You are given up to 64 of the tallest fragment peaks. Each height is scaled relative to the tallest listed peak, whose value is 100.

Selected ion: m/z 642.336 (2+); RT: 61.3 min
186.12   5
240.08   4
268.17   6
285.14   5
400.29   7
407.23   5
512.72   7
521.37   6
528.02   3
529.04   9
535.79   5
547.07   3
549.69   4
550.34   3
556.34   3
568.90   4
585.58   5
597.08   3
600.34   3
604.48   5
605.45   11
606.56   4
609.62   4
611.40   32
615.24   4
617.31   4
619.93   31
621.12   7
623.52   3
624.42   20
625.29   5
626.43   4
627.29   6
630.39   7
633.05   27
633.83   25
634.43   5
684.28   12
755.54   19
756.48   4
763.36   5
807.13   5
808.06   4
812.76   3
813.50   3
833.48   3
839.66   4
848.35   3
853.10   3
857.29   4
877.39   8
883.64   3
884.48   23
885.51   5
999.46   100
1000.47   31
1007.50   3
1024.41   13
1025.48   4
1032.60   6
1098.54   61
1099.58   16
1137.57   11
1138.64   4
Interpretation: [Carbamidomethyl]-KVDEAYNFLK
Confidence: tentative
Also possible: K[Carbamidomethyl]VDEAYNFLK [tentative]
Organism: Staphylococcus aureus
Matched peaks (best match):
y3 407.23
y4 521.37
y5 684.28
y6 755.54
y7 884.48
y8 999.46
y9 1098.54
b1 186.12
b2 285.14
b3 400.29
b4 529.04
b5 600.34
b6 763.36
b7 877.39
b8 1024.41
b9 1137.57
b2-NH3 268.17
b8-NH3 1007.50
prec-H2O++ 633.05
y6 M+1 756.48
y7 M+1 885.51
y8 M+1 1000.47
b8 M+1 1025.48
y9 M+1 1099.58
b9 M+1 1138.64

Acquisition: Taxon: Staphylococcus aureus subsp. aureus str. Newman. Enzyme used for proteolysis: trypsin. Fragmentation was carried out by CID. Expect fragment mass errors of up to 0.5 m/z.